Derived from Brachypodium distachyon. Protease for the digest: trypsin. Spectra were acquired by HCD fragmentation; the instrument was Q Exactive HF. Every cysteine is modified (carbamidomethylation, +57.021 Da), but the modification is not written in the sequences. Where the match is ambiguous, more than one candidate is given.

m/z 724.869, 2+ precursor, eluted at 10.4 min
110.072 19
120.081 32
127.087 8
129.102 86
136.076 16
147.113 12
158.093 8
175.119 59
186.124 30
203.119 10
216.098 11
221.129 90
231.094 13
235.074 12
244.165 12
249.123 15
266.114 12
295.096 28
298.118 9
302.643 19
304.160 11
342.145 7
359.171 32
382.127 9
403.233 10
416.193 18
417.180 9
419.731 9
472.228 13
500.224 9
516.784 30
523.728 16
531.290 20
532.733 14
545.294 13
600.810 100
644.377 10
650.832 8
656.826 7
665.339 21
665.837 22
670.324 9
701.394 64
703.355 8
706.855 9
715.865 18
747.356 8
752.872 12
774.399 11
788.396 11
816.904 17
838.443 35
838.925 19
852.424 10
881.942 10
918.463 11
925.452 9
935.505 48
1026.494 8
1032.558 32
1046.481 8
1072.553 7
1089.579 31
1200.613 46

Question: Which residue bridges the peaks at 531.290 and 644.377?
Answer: Measured gap 113.087 versus residue mass 113.084: a match to leucine or isoleucine (L/I).

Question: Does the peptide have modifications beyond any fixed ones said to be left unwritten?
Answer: Yes. Modification(s): ammonia loss on Q3.

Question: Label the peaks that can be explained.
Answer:
mz,ion
110.072,imm. H
120.081,imm. F
158.093,y1-17
175.119,y1
221.129,a2
249.123,b2
266.114,int Q[-17.0265]GP
304.160,y2
342.145,b3-18
403.233,y3
417.180,b4
419.731,y7^2+
516.784,y9^2+
531.290,y4
545.294,y10^2+
600.810,y11^2+
644.377,y5
665.339,y12-18^2+
665.837,y12-17^2+
701.394,y6
715.865,parent-18^2+
935.505,y8
1032.558,y9
1072.553,y10-17
1089.579,y10
1200.613,y11

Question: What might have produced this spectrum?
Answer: TFQ[-17.0265]GPPHGIQVER
Probability: 0.90

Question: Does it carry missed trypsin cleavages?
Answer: Zero.

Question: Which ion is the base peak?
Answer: Ion y11^2+ is the peak at m/z 600.810: the last 11 residues (QGPPHGIQVER), charge 2+.